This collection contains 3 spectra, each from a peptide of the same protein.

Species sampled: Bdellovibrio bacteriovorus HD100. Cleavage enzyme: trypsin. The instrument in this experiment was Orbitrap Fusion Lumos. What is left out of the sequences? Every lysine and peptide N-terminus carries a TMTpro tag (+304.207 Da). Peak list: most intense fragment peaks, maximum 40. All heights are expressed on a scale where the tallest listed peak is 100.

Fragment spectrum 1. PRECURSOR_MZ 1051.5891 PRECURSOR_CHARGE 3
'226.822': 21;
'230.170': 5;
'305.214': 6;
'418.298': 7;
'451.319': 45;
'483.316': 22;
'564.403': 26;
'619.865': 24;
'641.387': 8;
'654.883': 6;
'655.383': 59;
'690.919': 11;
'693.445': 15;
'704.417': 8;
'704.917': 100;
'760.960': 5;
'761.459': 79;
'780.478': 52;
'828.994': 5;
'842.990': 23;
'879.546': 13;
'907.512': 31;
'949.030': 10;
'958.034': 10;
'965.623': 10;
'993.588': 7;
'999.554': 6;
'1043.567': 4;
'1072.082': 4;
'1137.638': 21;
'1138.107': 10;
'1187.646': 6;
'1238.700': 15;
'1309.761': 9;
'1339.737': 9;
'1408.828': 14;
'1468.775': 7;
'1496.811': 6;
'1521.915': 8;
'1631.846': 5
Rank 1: LKDGSEAVLYETTSGNVSEIK
Posterior probability: 99%
Other possibilities: none in contention
Peaks accounted for: tag ion at 305.21, b1 at 418.30, y1 at 451.32, b3²⁺ at 483.32, y2 at 564.40, b6²⁺ at 619.87, b7²⁺ at 655.38, y3 at 693.45, b8²⁺ at 704.92, b9²⁺ at 761.46, y4 at 780.48, b10²⁺ at 842.99, y5 at 879.55, b11²⁺ at 907.51, b12-H2O²⁺ at 949.03, b12²⁺ at 958.03, b3 at 965.62, y6 at 993.59, b13-H2O²⁺ at 999.55, b14-NH3²⁺ at 1043.57, b15-NH3²⁺ at 1072.08, y8 at 1137.64, b7 at 1309.76, y10 at 1339.74, b8 at 1408.83, y11 at 1468.78, b9 at 1521.92, y12 at 1631.85

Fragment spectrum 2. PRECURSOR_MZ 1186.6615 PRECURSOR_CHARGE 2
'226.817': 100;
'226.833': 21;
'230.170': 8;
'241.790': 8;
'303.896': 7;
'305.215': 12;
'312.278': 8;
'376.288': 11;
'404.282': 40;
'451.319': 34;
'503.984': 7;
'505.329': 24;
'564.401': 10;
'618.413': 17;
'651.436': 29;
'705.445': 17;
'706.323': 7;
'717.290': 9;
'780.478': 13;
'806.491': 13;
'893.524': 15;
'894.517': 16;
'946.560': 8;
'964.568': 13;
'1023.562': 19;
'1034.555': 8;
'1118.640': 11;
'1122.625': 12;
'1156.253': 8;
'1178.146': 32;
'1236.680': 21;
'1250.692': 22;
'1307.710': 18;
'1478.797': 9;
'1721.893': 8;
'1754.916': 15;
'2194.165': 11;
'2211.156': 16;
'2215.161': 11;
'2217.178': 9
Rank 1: VTLSTSATANVENESLK
Posterior probability: 99%
Other possibilities: none in contention
Peaks accounted for: tag ion at 305.22, a1 at 376.29, b1 at 404.28, y1 at 451.32, b2 at 505.33, y2 at 564.40, b3 at 618.41, y3 at 651.44, b4 at 705.45, y4 at 780.48, b5 at 806.49, b6 at 893.52, y5 at 894.52, b7-H2O at 946.56, b7 at 964.57, y6 at 1023.56, b9-H2O at 1118.64, y7 at 1122.63, p-NH3²⁺ at 1178.15, y8 at 1236.68, b10 at 1250.69, y9 at 1307.71, b12 at 1478.80, b14 at 1721.89, y14 at 1754.92

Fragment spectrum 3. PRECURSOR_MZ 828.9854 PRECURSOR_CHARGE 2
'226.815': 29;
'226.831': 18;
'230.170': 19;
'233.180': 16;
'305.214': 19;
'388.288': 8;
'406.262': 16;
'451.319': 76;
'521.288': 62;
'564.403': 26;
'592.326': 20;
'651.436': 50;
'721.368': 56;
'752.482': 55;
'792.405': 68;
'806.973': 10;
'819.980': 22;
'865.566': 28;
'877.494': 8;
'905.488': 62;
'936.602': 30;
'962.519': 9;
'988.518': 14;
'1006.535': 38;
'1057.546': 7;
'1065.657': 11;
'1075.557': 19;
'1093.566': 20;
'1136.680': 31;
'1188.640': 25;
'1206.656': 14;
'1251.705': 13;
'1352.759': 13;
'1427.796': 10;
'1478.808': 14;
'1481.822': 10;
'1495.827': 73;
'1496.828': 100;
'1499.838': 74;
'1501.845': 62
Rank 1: TDAEALTSLK
Posterior probability: 99%
Other possibilities: none in contention
Peaks accounted for: tag ion at 305.21, b1 at 406.26, y1 at 451.32, b2 at 521.29, y2 at 564.40, b3 at 592.33, y3 at 651.44, b4 at 721.37, y4 at 752.48, b5 at 792.41, p-H2O²⁺ at 819.98, y5 at 865.57, a6 at 877.49, b6 at 905.49, y6 at 936.60, b7-H2O at 988.52, b7 at 1006.54, b8-H2O at 1075.56, b8 at 1093.57, y8 at 1136.68, b9-H2O at 1188.64, b9 at 1206.66, y9 at 1251.71

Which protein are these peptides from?
Chalcone isomerase domain-containing protein (Bd1761, Q6MM80).

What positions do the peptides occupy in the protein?
VTLSTSATANVENESLK (53-69), TDAEALTSLK (105-114), LKDGSEAVLYETTSGNVSEIK (180-200).

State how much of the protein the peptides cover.
Residue count: 48 covered of 232 total (21%).